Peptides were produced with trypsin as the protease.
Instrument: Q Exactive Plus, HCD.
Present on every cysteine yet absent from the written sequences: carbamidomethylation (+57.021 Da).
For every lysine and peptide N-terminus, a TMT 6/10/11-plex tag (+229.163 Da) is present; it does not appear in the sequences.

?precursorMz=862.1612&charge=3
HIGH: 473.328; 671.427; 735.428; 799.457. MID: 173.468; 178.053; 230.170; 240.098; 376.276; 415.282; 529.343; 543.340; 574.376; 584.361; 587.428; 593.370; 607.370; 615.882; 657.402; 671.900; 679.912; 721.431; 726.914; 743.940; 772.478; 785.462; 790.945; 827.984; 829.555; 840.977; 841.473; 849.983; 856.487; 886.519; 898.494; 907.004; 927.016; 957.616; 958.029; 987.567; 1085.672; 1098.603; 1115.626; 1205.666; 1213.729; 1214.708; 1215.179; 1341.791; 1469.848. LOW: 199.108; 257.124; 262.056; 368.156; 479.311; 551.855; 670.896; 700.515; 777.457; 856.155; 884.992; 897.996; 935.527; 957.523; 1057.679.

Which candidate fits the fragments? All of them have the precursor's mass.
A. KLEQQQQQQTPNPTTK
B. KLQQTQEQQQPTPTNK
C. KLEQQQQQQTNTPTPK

Answer: C (KLEQQQQQQTNTPTPK). In terms of matched b and y ions, the counts are 20 for A, 9 for B and 25 for C.

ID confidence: very high
Assigned peaks:
ion	m/z
y2	473.328
y4	671.427
b8²⁺	735.428
b9²⁺	799.457
b6²⁺	607.370
y7	987.567
intact tag	230.170
y5	772.478
b5²⁺	543.340
y6	886.519
b6	1213.729
y3	574.376
b5	1085.672
b4	957.616
b11²⁺	907.004
p-NH3³⁺	856.487
b11-NH3²⁺	898.494
b1	587.428
b9-NH3²⁺	790.945
b10²⁺	849.983
b3	829.555
b10-NH3²⁺	841.473
y1	376.276
b7	1341.791
y8	1115.626
b3²⁺	415.282
b8-NH3²⁺	726.914
y8-NH3	1098.603
b12²⁺ 13C	958.029
b8	1469.848
b10-H2O²⁺	840.977
b2	700.515
internal-QQ	257.124
b4²⁺	479.311
b11-H2O²⁺	897.996
b12²⁺	957.523
internal-TP	199.108
a5	1057.679
p-H2O³⁺	856.155